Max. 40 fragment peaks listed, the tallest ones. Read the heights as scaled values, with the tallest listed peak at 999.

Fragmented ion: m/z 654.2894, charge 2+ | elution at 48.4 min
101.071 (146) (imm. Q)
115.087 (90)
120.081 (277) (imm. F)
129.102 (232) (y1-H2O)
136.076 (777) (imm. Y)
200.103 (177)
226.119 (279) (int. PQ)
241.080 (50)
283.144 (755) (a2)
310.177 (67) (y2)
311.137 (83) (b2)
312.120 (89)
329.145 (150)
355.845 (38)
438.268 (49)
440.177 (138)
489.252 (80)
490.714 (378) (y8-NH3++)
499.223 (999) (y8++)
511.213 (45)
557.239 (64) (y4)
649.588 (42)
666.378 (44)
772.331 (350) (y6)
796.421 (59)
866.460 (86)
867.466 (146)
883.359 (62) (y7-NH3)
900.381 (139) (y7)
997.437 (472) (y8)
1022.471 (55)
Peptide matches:
1. YFPQTNSC[+57.0215]YK (confidence 99%)
Formula: C59H82N14O18S
Calculated mass: 1306.5652 Da
Precursor mass error: -0.7 ppm
Intensity explained: 79%
Protein's organism: Caenorhabditis elegans
Residues the ladder does not order: Y1-F2, T5-N6, S7-C8, Y9-K10

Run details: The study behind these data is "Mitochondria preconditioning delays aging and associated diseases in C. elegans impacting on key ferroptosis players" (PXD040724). The biological material was derived from Caenorhabditis elegans. Sample conditions: material: whole worms; extract: tryptic digest of worm lysate. The proteins were cleaved with trypsin. The mass spectrometer was Q Exactive.